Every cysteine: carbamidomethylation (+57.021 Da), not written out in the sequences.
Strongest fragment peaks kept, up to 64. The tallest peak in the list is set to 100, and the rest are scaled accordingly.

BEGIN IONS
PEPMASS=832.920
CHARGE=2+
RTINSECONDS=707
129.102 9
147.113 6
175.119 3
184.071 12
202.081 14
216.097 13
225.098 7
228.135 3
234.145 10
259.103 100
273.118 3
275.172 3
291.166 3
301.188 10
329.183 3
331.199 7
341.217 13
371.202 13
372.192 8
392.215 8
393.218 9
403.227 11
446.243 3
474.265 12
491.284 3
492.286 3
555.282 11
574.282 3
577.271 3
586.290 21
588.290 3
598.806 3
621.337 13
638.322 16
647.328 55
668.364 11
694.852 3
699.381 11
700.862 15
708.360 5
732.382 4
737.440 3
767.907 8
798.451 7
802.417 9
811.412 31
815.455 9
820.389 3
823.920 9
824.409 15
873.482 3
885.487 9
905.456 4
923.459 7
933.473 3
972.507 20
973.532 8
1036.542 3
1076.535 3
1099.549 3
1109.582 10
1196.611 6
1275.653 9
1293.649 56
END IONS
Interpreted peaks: 147.113 = y1+ +K, 234.145 = y2+ +S, 371.202 = y3+ +H, 586.290 = y5+ +SQ, 699.381 = y6+ +I, 798.451 = y7+ +V, 885.487 = y8+ +S, 972.507 = y9+ +S, 1109.582 = y10+ +H, 555.282 = y10++, 1196.611 = y11+ +S, 598.806 = y11++, 1293.649 = y12+ +P, 647.328 = y12++, 732.382 = y14++ +GL, 767.907 = y15++ +A, 202.081 = b2+ +(+43.01)-SA, 259.103 = b3+ +G, 372.192 = b4+ +L, 129.102 = y1-H2O+, 1275.653 = y12-H2O+, 638.322 = y12-H2O++, 184.071 = b2-H2O+, 823.920 = precursor-H2O++, 824.409 = precursor-NH3++, 216.097 = internal-SQ, 225.098 = internal-SH, 329.183 = internal-ISQ
Putative peptide: (+43.01)-SAGLPSHSSVISQHSK - confident
Modifications: carbamylation on the N-terminus
Theoretical neutral mass: 1663.8278 Da
Cleavages seen: 14 of 15
Source protein: Alpha-ketoglutarate dehydrogenase component 4 (KGD4, P82909)
Protein positions: 42-57
Order not shown by the fragments: S12-Q13

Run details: The material is from Homo sapiens. HEK293 protein digest; peptides focused on 7 cm IPG strips (pH 3-10 linear or other gradients), strips cut into pieces, peptides eluted and analysed by LC-MS/MS on a Q Exactive. Recorded for this sample: run type: fraction series; strain: HEK293; material: cells; dose: 1 mg peptide; fraction: 06. The digest was prepared with trypsin. Fragmentation method: HCD.